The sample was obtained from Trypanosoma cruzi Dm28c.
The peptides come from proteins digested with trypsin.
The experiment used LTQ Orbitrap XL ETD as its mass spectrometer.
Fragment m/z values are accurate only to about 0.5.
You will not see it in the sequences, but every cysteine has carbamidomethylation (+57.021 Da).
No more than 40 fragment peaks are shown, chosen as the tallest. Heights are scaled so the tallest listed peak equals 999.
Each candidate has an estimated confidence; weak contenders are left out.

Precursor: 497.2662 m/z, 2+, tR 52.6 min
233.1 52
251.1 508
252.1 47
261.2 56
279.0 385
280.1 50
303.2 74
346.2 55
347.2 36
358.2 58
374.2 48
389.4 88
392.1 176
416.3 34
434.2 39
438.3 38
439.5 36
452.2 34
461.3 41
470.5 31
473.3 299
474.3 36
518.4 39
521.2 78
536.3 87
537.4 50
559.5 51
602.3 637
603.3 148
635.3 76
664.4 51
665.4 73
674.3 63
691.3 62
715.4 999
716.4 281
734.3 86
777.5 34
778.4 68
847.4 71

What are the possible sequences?
1) DYLEGLGVK (confidence 99%)

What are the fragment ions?
303.2 y(3), 416.3 y(4), 473.3 y(5), 602.3 y(6), 715.4 y(7), 358.2 y(7) 2+, 279.0 b(2), 392.1 b(3), 521.2 b(4), 691.3 b(6), 847.4 b(8), 374.2 b(3)-H2O, 251.1 a(2), 474.3 y(5) iso1, 603.3 y(6) iso1, 716.4 y(7) iso1

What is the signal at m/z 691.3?
What appears at m/z 691.3 is b(6), namely the first 6 residues (DYLEGL), charge 1+.

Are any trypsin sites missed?
There are none.